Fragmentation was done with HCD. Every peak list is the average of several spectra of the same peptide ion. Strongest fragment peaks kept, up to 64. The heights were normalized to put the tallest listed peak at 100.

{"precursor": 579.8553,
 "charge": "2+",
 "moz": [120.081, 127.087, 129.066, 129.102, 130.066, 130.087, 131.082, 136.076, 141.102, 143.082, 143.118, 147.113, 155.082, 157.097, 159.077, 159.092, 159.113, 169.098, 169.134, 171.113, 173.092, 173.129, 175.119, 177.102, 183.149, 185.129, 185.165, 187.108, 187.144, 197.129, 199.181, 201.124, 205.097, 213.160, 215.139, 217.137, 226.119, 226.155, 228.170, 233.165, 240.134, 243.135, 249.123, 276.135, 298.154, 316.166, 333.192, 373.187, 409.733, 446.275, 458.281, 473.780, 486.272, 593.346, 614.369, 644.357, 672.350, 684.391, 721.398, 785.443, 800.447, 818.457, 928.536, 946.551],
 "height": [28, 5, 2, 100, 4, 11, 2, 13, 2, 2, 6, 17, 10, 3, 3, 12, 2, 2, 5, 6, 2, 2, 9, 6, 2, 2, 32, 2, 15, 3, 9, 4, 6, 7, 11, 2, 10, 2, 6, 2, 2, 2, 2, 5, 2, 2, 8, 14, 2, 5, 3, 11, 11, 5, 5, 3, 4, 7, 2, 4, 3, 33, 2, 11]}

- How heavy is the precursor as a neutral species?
  Neutral mass = 2 × (m/z − 1.00728) = 1157.696 Da.

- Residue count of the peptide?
  Residue count: 9.

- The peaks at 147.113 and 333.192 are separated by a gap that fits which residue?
  With a residue mass of 186.079, tryptophan (W) matches the gap of 186.079.

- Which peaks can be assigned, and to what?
  147.113: y(1)+ +K | 333.192: y(2)+ +W | 446.275: y(3)+ +L | 593.346: y(4)+ +F | 721.398: y(5)+ +Q | 818.457: y(6)+ +P | 409.733: y(6)++ | 946.551: y(7)+ +K | 473.780: y(7)++ | 213.160: b(2)+ +LV | 129.102: y(1)-H2O+ | 130.087: y(1)-NH3+ | 316.166: y(2)-NH3+ | 185.165: a(2)+ | 373.187: internal PQF | 486.272: internal PQFL | 672.350: internal PQFLW | 120.081: imm. F | 159.092: imm. W

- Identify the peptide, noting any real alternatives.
  LVKPQFLWK
Confidence in the match: very high
Other possibilities: n/a

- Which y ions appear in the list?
  y1, y2, y3, y4, y5, y6 and y7.